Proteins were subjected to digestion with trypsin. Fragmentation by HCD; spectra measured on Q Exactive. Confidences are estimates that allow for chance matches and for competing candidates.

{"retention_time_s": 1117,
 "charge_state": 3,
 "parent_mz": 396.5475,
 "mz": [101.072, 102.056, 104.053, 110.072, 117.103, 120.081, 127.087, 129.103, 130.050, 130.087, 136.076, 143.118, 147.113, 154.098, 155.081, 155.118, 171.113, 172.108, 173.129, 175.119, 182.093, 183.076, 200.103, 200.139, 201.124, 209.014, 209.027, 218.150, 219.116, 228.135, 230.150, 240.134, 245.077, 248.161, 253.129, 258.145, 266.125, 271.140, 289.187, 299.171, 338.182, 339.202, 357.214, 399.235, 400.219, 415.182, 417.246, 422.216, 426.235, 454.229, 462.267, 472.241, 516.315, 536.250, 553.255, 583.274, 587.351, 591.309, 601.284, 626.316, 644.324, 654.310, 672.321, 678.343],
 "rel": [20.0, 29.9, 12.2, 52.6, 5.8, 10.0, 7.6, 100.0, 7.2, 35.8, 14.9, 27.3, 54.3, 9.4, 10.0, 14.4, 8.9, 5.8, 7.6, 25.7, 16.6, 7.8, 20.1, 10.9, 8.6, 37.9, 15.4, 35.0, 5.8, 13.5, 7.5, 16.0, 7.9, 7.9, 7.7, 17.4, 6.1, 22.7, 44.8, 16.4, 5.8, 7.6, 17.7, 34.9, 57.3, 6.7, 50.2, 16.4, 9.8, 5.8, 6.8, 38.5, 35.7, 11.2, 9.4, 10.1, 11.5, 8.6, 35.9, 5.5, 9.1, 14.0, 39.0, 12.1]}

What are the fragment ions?
147.113 is y1, 218.150 is y2, 289.187 is y3, 417.246 is y4, 516.315 is y5, 587.351 is y6, 258.145 is b2, 357.214 is b3, 472.241 is b4, 601.284 is b5, 672.321 is b6, 129.103 is y1-H2O, 130.087 is y1-NH3, 200.139 is y2-H2O, 201.124 is y2-NH3, 399.235 is y4-H2O, 400.219 is y4-NH3, 240.134 is b2-H2O, 339.202 is b3-H2O, 454.229 is b4-H2O, 583.274 is b5-H2O, 654.310 is b6-H2O, 230.150 is a2, 644.324 is a6, 143.118 is int. AV-CO, 171.113 is int. AV, 172.108 is int. QA-CO, 200.103 is int. QA, 228.135 is int. VQ, 245.077 is int. DE, 271.140 is int. QAA, 299.171 is int. AVQ, 415.182 is int. VDEA, 101.072 is immonium Q, 102.056 is immonium E

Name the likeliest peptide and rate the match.
KEVDEAVQAAK - 99%

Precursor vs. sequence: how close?
The theoretical m/z is 396.5471, which gives an error of +1.1 ppm.

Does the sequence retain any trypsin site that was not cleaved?
The enzyme failed to cut after K1, giving a count of 1.

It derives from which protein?
Pyruvate dehydrogenase E1 component subunit alpha (A0A1I8HX36), residues 520 to 530 (other genes whose proteins hold it: 2).